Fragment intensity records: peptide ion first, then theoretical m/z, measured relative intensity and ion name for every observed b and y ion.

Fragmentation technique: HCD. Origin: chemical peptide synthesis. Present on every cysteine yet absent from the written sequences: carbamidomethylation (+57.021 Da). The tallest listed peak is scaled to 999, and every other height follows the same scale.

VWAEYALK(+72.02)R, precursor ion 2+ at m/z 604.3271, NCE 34
922.499  999 y7; 722.420  306 y5; 851.462  283 y6; 286.155  217 b2; 559.356  154 y4; 175.119  114 y1; 1108.579  81 y8; 488.319  69 y3; 357.192  51 b3; 375.235  38 y2;
486.235  8 b4

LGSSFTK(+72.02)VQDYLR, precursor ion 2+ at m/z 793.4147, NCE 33
1094.584  999 y8; 793.409  952 b7; 793.420  952 y6; 993.536  649 y7; 694.352  596 y5; 1241.652  391 y9; 451.266  320 y3; 566.293  225 y4; 1328.684  207 y10; 175.119  200 y1;
171.113  187 b2; 1472.738  129 y12; 258.145  88 b3; 288.203  76 y2; 1415.717  75 y11; 547.796  48 y8^2; 497.272  32 y7^2; 345.177  22 b4; 492.245  21 b5; 621.330  16 y9^2;
892.477  15 b8; 593.293  9 b6

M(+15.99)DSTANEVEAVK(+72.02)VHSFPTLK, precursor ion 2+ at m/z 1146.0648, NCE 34
263.070  999 b2; 458.297  730 y4; 829.457  599 y7; 692.398  336 y6; 1128.641  312 y9; 928.525  220 y8; 605.366  214 y5; 1298.747  176 y11; 260.197  158 y2; 1427.789  155 y12;
1526.858  153 y13; 765.272  145 b7; 1655.900  130 y14; 147.113  115 y1; 350.102  110 b3; 451.149  85 b4

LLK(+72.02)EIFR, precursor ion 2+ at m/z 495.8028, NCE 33
764.430  999 y5; 564.314  487 y4; 877.514  301 y6; 435.271  153 y3; 175.119  151 y1; 227.175  100 b2; 382.719  100 y5^2; 322.187  90 y2; 439.261  69 y6^2; 427.292  43 b3;
556.334  14 b4; 669.418  12 b5

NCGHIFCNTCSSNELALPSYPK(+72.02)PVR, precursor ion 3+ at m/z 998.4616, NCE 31
1015.557  999 y8; 668.409  155 y5; 1199.678  129 y10; 1128.641  127 y9; 371.240  117 y3; 508.282  96 y8^2; 175.119  85 y1; 1003.387  54 b8; 918.504  45 y7; 564.824  35 y9^2;
332.102  33 b3; 831.472  31 y6; 1312.762  19 y11; 334.708  18 y5^2; 416.240  15 y6^2; 502.197  14 b8^2; 1438.530  14 b12; 1263.112  12 y21^2; 1038.440  10 b18^2; 1410.133  10 b24^2;
571.356  5 y4; 1081.956  5 b19^2; 1642.880  4 y14; 1441.805  4 y12; 889.344  3 b7; 778.428  2 y13^2; 469.161  2 b4

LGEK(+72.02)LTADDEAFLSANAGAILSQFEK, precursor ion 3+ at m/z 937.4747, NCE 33
638.314  999 y5; 992.541  736 y9; 1194.600  621 b23^2; 1215.574  471 b11; 751.398  463 y6; 1335.690  351 y13; 500.271  281 b4; 1144.537  271 b10; 1177.621  256 y11; 1063.578  231 y10;
1595.843  185 y15; 1362.642  184 b12; 300.155  183 b3; 423.224  171 y3; 864.483  170 y7; 874.423  157 b16^2; 1248.658  144 y12; 935.520  143 y8; 551.282  138 y4; 613.356  136 b5;
714.403  125 b6; 147.113  113 y1; 608.291  109 b11^2; 276.155  106 y2; 785.440  97 b7; 1015.494  97 b9; 909.941  78 b17^2; 900.467  77 b8; 572.772  66 b10^2

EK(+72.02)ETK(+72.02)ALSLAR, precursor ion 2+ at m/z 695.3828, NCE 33
1060.600  999 y9; 630.393  831 y6; 931.557  716 y8; 446.272  484 y4; 830.509  447 y7; 559.356  446 y5; 330.166  222 b2; 175.119  147 y1; 246.156  117 y2; 359.240  107 y3;
459.209  85 b3; 466.282  35 y8^2; 415.758  28 y7^2; 630.862  18 y10^2; 831.409  15 b6; 760.372  13 b5; 1260.716  6 y10; 560.256  6 b4